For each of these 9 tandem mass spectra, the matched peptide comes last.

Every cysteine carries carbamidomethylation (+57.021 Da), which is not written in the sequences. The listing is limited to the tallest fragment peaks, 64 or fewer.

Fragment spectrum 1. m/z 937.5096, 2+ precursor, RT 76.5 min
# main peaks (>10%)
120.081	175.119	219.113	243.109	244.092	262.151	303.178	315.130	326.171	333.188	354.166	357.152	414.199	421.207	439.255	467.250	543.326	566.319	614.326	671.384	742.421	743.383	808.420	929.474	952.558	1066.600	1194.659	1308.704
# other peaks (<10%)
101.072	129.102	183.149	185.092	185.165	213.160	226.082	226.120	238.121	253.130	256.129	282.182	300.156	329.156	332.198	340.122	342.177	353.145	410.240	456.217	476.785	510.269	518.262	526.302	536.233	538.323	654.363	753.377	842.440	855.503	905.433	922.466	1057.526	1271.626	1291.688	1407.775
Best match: (-17.03)-QELLVNQNPIAQPLASR
Estimated probability: 99%
Calculated monoisotopic mass: 1873.0058 Da
Source protein: H/ACA ribonucleoprotein complex subunit 2 (NHP2, Q9NX24)
What each peak is:
- y1, 175.12
- y2, 262.15
- y3, 333.19
- y5, 543.33
- y6, 671.38
- y7, 742.42
- y8, 855.50
- y9, 952.56
- y9(2+), 476.79
- y10, 1066.60
- y11, 1194.66
- y12, 1308.70
- y13, 1407.78
- b3, 354.17
- b4, 467.25
- b5, 566.32
- b7, 808.42
- b8, 922.47
- y5-NH3, 526.30
- y6-NH3, 654.36
- y12-NH3, 1291.69
- b8-NH3, 905.43
- a3, 326.17
- a4, 439.26
- a5, 538.32
- int. LV-CO, 185.17
- int. LV, 213.16
- int. QP, 226.12
- int. NQ, 243.11
- int. PIA, 282.18
- int. VNQ, 342.18
- int. NQN, 357.15
- int. PIAQ, 410.24
- int. VNQN, 456.22
- Imm-Q, 101.07

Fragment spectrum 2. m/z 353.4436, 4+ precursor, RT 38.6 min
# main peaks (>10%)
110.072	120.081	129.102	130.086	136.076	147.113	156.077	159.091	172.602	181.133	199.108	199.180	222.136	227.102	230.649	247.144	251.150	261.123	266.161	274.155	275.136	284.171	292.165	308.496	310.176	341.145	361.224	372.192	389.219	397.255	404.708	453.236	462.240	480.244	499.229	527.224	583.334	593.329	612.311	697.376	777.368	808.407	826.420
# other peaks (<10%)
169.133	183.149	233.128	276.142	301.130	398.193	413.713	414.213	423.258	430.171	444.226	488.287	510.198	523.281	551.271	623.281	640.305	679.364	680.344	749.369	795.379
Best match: KYPVPENWLHK
Estimated probability: 99%
Calculated monoisotopic mass: 1409.7456 Da
Source protein: Flap endonuclease 1 (FEN1, P39748)
What each peak is:
- y1, 147.11
- y2, 284.17
- y3, 397.26
- y4, 583.33
- y5, 697.38
- y5(3+), 233.13
- y6, 826.42
- y6(2+), 413.71
- y6(3+), 276.14
- y7(2+), 462.24
- y7(3+), 308.50
- b2, 292.17
- b3, 389.22
- b4, 488.29
- y1-H2O, 129.10
- y1-NH3, 130.09
- y2-H2O, 266.16
- y5-NH3, 680.34
- y6-H2O, 808.41
- y6-H2O(2+), 404.71
- y7-H2O(2+), 453.24
- b2-H2O, 274.16
- b2-NH3, 275.14
- b3-NH3, 372.19
- a3, 361.22
- int. PE-CO, 199.11
- int. PE, 227.10
- int. LH, 251.15
- int. YP, 261.12
- int. NW, 301.13
- int. PEN, 341.15
- int. NWL, 414.21
- int. ENW, 430.17
- int. PENW, 527.22
- int. NWLH, 551.27
- int. PENWL, 640.31
- int. PENWLH, 777.37
- Imm-H, 110.07
- Imm-Y, 136.08
- Imm-W, 159.09

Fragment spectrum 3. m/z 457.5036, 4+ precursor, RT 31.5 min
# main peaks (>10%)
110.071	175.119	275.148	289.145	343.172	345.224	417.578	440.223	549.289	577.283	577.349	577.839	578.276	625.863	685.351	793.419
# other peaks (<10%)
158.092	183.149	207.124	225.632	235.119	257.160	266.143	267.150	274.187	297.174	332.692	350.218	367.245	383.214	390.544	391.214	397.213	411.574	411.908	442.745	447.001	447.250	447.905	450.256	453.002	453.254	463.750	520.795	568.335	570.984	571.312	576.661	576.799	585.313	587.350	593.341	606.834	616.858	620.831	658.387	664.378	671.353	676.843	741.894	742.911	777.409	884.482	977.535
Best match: (+42.01)-GSRPHPLRPEAELAVR
Estimated probability: 99%
Calculated monoisotopic mass: 1825.9911 Da
Source protein: BTB/POZ domain-containing protein KCTD17 (KCTD17, Q8N5Z5)
What each peak is:
- y1, 175.12
- y2, 274.19
- y3, 345.22
- y5, 587.35
- y6, 658.39
- y8, 884.48
- y8(2+), 442.75
- y11(2+), 625.86
- y11(3+), 417.58
- y15(3+), 576.66
- b3, 343.17
- b4, 440.22
- b5, 577.28
- b5(2+), 289.15
- b9(2+), 520.80
- b10(2+), 585.31
- b10(3+), 390.54
- b11(2+), 620.83
- b12(2+), 685.35
- b13(2+), 741.89
- b14(2+), 777.41
- y1-NH3, 158.09
- y2-NH3, 257.16
- y10-H2O(2+), 568.34
- y11-H2O(2+), 616.86
- b8-NH3(2+), 463.75
- b10-NH3(2+), 576.80
- b12-NH3(2+), 676.84
- a5, 549.29
- parent-H2O(4+), 453.00
- int. PH-CO, 207.12
- int. PH, 235.12
- int. PLR, 367.25
- int. PLRPE, 593.34
- int. PLRPEA, 664.38
- Imm-H, 110.07
- parent-H2O(4+) 13C, 453.25

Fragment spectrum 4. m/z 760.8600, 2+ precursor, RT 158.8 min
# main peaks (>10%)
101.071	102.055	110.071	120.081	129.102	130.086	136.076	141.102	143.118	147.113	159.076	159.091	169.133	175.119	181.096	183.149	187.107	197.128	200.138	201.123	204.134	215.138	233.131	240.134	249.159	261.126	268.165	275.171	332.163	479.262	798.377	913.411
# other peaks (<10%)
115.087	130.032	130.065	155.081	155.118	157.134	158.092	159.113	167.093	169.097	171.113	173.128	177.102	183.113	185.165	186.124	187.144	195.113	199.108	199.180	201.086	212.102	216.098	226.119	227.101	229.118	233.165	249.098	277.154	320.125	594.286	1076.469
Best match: M(+15.99)LAIYDGFDGFAKG
Estimated probability: 99%
Calculated monoisotopic mass: 1519.7017 Da
Source protein: ATP-dependent 6-phosphofructokinase, platelet type (PFKP, Q01813)
What each peak is:
- y2, 204.13
- y3, 275.17
- y5, 479.26
- y6, 594.29
- y8, 798.38
- y9, 913.41
- y10, 1076.47
- b2, 261.13
- b3, 332.16
- y2-H2O, 186.12
- y2-NH3, 187.11
- b2-CH4SO, 197.13
- b3-CH4SO, 268.17
- a2, 233.13
- int. DGF, 320.13
- Imm-F, 120.08
- Imm-Y, 136.08

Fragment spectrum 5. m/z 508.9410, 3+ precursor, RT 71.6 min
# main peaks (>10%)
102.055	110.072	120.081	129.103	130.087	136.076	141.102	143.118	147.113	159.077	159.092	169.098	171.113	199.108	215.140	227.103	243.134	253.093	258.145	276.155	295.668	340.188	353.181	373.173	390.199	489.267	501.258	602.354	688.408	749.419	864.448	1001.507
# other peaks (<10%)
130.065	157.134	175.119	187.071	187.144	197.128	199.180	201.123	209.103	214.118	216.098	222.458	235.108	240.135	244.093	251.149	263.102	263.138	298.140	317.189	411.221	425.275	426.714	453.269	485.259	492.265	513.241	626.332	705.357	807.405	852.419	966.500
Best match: APELIHDFLVNEK
Estimated probability: 99%
Calculated monoisotopic mass: 1523.7984 Da
Source protein: Coatomer subunit beta (COPB1, P53618)
What each peak is:
- y1, 147.11
- y2, 276.16
- y3, 390.20
- y4, 489.27
- y5, 602.35
- y6, 749.42
- y7, 864.45
- y8, 1001.51
- y8(2+), 501.26
- y12(3+), 485.26
- b2, 169.10
- b3, 298.14
- b4, 411.22
- y1-H2O, 129.10
- y1-NH3, 130.09
- y2-H2O, 258.15
- y3-NH3, 373.17
- a2, 141.10
- int. PE-CO, 199.11
- int. VN, 214.12
- int. EL-CO, 215.14
- int. NE-CO, 216.10
- int. PE, 227.10
- int. DF-CO, 235.11
- int. EL, 243.13
- int. NE, 244.09
- int. IH, 251.15
- int. HD, 253.09
- int. DF, 263.10
- int. PEL, 340.19
- int. PELI, 453.27
- int. PELIHD, 705.36
- Imm-E, 102.06
- Imm-H, 110.07
- Imm-F, 120.08

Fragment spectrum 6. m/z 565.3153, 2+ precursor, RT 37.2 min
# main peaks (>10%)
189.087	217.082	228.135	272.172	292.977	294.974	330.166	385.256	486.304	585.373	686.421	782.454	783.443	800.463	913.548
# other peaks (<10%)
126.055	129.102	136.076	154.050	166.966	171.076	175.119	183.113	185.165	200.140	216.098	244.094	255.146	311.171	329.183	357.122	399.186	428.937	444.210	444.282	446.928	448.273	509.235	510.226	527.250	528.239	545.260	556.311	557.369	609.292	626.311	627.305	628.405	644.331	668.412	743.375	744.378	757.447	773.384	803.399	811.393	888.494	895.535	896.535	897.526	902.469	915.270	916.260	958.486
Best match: SELNTVTLPR
Estimated probability: 99%
Calculated monoisotopic mass: 1128.6139 Da
Source protein: Sentrin-specific protease 6 (SENP6, Q9GZR1)
What each peak is:
- y1, 175.12
- y2, 272.17
- y3, 385.26
- y4, 486.30
- y5, 585.37
- y6, 686.42
- y7, 800.46
- y8, 913.55
- b2, 217.08
- b3, 330.17
- b4, 444.21
- b5, 545.26
- b6, 644.33
- y2-NH3, 255.15
- y6-H2O, 668.41
- y7-H2O, 782.45
- y7-NH3, 783.44
- y8-H2O, 895.54
- y8-H2O(2+), 448.27
- b5-H2O, 527.25
- b6-H2O, 626.31
- b6-NH3, 627.31
- a2, 189.09
- parent-H2O(2+), 556.31
- int. LN-CO, 200.14
- int. NT, 216.10
- int. LN, 228.14
- int. LNT-H2O, 311.17
- int. LNT, 329.18

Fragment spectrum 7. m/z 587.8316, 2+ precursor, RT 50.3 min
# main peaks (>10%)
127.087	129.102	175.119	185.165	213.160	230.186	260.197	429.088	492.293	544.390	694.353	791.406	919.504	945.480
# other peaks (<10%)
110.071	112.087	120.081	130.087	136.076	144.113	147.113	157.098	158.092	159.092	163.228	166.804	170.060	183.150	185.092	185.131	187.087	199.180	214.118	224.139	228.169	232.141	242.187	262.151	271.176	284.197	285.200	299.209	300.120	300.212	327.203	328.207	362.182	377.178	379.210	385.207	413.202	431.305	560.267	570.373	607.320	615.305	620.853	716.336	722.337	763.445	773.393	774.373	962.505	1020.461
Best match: (+43.01)-IVKPSDIFGR
Estimated probability: 99%
Calculated monoisotopic mass: 1173.6506 Da
Source protein: NADH dehydrogenase [ubiquinone] 1 alpha subcomplex subunit 9, mitochondrial (NDUFA9, Q16795)
What each peak is:
- y1, 175.12
- y2, 232.14
- y3, 379.21
- y4, 492.29
- y5, 607.32
- y6, 694.35
- y7, 791.41
- y8, 919.50
- b1, 157.10
- y1-NH3, 158.09
- y3-NH3, 362.18
- y7-H2O, 773.39
- y7-NH3, 774.37
- a1, 129.10
- a2, 228.17
- int. PS, 185.09
- int. PSD, 300.12
- int. PSDI, 413.20
- Imm-R-NH3, 112.09
- Imm-F, 120.08

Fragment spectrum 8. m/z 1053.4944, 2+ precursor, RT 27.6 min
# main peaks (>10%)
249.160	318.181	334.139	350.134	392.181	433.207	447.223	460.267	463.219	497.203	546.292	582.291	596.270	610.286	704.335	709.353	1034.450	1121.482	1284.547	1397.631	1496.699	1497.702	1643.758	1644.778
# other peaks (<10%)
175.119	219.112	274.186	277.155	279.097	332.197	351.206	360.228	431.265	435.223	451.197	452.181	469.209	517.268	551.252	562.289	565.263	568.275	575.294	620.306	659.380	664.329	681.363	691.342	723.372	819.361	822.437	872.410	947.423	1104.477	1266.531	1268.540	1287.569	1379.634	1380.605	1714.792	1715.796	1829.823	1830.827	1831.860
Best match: IYDAFVIYSSQDEDWVR
Estimated probability: 99%
Calculated monoisotopic mass: 2104.9742 Da
Source protein: Toll-like receptor 4 (TLR4, O00206)
What each peak is:
- y1, 175.12
- y2, 274.19
- y3, 460.27
- y4, 575.29
- y5, 704.34
- y6, 819.36
- y7, 947.42
- y8, 1034.45
- y9, 1121.48
- y10, 1284.55
- y11, 1397.63
- y12, 1496.70
- y13, 1643.76
- y14, 1714.79
- y15, 1829.82
- b2, 277.16
- b3, 392.18
- b4, 463.22
- b5, 610.29
- b6, 709.35
- b7, 822.44
- y10-H2O, 1266.53
- y11-NH3, 1380.61
- b6-H2O, 691.34
- a2, 249.16
- a4, 435.22
- a5, 582.29
- a6, 681.36
- int. AF, 219.11
- int. YD, 279.10
- int. AFV, 318.18
- int. DAF, 334.14
- int. YDA, 350.13
- int. FVI, 360.23
- int. AFVI, 431.27
- int. DAFV, 433.21
- int. YDAF, 497.20
- y12 13C, 1497.70
- y14 13C, 1715.80
- y15 13C, 1830.83

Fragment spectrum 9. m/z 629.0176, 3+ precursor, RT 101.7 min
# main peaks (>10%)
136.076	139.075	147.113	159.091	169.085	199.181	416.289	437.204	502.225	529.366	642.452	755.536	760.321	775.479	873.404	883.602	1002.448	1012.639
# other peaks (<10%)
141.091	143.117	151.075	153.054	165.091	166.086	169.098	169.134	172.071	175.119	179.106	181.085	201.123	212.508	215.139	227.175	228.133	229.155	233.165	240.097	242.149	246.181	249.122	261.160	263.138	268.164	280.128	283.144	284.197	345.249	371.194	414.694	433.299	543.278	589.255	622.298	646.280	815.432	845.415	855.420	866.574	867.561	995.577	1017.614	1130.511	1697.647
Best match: DRETSGNLEQLLLAVVK
Estimated probability: 99%
Calculated monoisotopic mass: 1884.0316 Da
Source protein: Annexin A5 (ANXA5, P08758)
What each peak is:
- y1, 147.11
- y2, 246.18
- y3, 345.25
- y4, 416.29
- y5, 529.37
- y6, 642.45
- y7, 755.54
- y8, 883.60
- y9, 1012.64
- b4, 502.23
- b5, 589.26
- b6, 646.28
- b7, 760.32
- b8, 873.40
- b8(2+), 437.20
- b9, 1002.45
- b10, 1130.51
- b11(2+), 622.30
- y2-NH3, 229.16
- y8-NH3, 866.57
- a8, 845.42
- int. GN, 172.07
- int. LL-CO, 199.18
- int. LL, 227.18
- int. NL, 228.13
- int. QL, 242.15
- int. LAV, 284.20
- int. LEQ, 371.19

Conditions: Organism(s): Homo sapiens. The fragmentation method was HCD.